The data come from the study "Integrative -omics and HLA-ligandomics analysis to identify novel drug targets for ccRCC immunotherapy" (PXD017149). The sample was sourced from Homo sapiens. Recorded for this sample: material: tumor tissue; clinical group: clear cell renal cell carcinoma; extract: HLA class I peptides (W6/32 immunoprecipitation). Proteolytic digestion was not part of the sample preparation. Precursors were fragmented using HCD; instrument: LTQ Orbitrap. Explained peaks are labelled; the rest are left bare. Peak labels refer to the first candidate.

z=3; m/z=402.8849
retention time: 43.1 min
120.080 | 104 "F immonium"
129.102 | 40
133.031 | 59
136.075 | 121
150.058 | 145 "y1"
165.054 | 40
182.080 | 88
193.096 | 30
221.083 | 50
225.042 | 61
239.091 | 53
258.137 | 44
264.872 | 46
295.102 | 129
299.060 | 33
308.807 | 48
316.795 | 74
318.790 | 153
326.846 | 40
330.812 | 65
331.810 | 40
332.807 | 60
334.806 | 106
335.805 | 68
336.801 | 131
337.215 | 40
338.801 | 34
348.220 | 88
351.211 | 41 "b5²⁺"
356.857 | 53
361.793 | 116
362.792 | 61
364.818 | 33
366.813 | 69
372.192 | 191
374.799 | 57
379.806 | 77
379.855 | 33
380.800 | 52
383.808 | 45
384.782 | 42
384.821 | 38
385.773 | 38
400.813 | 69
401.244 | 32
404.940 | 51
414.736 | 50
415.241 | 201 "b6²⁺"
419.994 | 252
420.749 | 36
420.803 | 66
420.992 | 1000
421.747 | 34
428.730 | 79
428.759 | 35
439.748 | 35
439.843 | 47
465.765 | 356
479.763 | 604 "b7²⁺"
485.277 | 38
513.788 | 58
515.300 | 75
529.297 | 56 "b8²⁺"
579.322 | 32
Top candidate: RRFQLQEVM, probability 98%
Modifications: none
Formula: C52H87N17O14S
Monoisotopic mass: 1205.6339 Da
Protein: Laminin subunit beta-3 (LAMB3, Q13751)
Location: 112-120
Species: Homo sapiens